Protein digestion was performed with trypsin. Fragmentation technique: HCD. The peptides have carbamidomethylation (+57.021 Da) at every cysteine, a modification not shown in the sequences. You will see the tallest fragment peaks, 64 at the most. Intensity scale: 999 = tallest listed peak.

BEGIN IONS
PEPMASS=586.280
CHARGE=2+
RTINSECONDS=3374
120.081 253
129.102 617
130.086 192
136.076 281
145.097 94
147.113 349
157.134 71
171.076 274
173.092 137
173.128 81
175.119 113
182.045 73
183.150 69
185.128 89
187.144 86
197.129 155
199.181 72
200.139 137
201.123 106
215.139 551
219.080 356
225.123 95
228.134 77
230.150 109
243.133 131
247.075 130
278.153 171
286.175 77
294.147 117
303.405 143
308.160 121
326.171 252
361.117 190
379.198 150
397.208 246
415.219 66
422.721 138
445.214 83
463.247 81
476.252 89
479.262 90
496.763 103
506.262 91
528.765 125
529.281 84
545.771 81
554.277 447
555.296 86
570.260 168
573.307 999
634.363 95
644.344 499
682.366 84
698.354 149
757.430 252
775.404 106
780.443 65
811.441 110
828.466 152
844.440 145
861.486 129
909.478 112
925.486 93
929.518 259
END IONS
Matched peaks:
mz,ion
147.113,y1
294.147,y2
570.260,y4
698.354,y5
811.441,y6
925.486,y7
463.247,y7^2
528.765,y8^2
247.075,b2
361.117,b3
129.102,y1-H2O
130.086,y1-NH3
230.150,y2-CH4SO
506.262,y4-CH4SO
861.486,y7-CH4SO
496.763,y8-CH4SO^2
219.080,a2
554.277,parent-CH4SO^2
120.081,imm F
Candidate: DMNLKFEM[Oxidation]K
Posterior probability: 0.99
Modifications: oxidation on M8; Theoretical neutral mass: 1170.5413 Da; Intensity explained: 34%; Cleavages seen: 7 of 8; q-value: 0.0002
Further peaks fit a co-eluting peptide: EITALAPPTMK/2 at m/z 586.32, with b2 243.133, y2 278.153, b4 415.219, y4 476.252, y5 573.307, y6 644.344, y7 757.430, y8 828.466, y9 929.518